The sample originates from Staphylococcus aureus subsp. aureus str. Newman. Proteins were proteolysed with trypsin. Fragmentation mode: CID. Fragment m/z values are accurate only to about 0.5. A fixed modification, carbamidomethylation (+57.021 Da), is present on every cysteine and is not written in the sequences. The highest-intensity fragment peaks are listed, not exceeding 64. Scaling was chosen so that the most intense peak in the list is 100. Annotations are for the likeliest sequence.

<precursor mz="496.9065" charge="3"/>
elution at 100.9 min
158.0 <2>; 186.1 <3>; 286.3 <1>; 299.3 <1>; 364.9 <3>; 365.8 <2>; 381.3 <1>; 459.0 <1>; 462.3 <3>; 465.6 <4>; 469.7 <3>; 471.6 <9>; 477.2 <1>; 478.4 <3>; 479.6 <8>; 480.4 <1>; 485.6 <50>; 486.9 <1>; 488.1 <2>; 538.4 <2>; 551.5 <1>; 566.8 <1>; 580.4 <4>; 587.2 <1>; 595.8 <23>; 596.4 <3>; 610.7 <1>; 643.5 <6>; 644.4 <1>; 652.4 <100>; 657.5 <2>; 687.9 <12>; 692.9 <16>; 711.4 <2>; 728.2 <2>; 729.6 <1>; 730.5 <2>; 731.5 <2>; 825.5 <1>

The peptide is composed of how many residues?
Residue count: 12.

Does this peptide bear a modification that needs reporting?
Yes, this peptide has a heavy SILAC label on K12.

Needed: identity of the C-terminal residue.
Lysine, symbol K.

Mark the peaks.
465.6 → y3+ +YFK[+8.0142]
580.4 → y4+ +D
711.4 → y5+ +M
469.7 → y7++ +LN
595.8 → y9++ +DH
652.4 → y10++ +L
687.9 → y11++ +A
186.1 → b2+ +NA
643.5 → y10-H2O++

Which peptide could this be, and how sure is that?
- NALDHLNMDYFK[+8.0142] (0.99)